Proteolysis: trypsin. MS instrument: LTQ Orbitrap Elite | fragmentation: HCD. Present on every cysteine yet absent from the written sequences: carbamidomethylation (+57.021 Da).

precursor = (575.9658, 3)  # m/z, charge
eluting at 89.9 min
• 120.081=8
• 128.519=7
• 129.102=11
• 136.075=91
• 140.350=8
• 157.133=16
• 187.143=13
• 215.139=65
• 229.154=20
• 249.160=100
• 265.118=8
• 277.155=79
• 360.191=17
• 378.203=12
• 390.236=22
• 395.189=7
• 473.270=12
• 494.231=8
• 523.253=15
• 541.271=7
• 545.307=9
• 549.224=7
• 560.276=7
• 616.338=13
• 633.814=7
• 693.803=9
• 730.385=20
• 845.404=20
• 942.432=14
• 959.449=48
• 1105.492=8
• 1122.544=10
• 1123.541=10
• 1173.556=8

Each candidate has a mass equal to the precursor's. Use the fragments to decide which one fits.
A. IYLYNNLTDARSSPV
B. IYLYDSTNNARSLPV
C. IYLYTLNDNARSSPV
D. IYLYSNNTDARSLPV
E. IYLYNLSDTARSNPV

Choose C, IYLYTLNDNARSSPV. Looking at matched b and y ions, we get 5 for A, 3 for B, 8 for C, 3 for D and 3 for E.

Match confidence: 0.99
Identified fragments:
m/z 215.14: y2
m/z 545.31: y5
m/z 616.34: y6
m/z 730.39: y7
m/z 845.40: y8
m/z 959.45: y9
m/z 277.16: b2
m/z 390.24: b3
m/z 942.43: y9-NH3
m/z 249.16: a2
m/z 265.12: int. YT
m/z 360.19: int. LYT-H2O
m/z 378.20: int. LYT
m/z 136.08: imm(Y)